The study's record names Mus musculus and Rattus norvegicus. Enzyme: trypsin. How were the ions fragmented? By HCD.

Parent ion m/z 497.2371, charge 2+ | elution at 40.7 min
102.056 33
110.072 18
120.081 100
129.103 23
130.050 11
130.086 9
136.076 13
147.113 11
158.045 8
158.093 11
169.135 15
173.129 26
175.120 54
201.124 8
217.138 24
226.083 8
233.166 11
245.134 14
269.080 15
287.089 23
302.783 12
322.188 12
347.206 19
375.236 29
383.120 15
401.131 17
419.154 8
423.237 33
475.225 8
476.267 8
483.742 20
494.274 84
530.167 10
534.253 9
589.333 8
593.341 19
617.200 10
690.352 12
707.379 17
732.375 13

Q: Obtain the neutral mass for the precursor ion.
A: 992.460 Da; that is (m/z − 1.00728) times 2.

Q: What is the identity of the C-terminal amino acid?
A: It is arginine (R).

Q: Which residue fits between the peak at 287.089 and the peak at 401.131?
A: Observed difference: 114.042. Matching residue: asparagine (N). Residue mass: 114.043.

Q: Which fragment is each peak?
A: 175.12 = y1 | 322.19 = y2 | 423.24 = y3 | 494.27 = y4 | 593.34 = y5 | 707.38 = y6 | 158.05 = b1 | 287.09 = b2 | 401.13 = b3 | 158.09 = y1-NH3 | 476.27 = y4-H2O | 690.35 = y6-NH3 | 269.08 = b2-H2O | 383.12 = b3-H2O | 130.05 = a1 | 102.06 = immonium E | 120.08 = immonium F

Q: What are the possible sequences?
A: [Formyl]-EENVATFR
Confidence: 0.85

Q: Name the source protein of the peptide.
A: Neurexin-3 (Nrxn3, Q6P9K9, Mus musculus), residues 255 to 262 (not unique: other genes encoding it, 3).

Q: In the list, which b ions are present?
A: b1, b2 and b3.

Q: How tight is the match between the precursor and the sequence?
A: Taking 497.2354 as the calculated m/z, the error equals +3.3 ppm.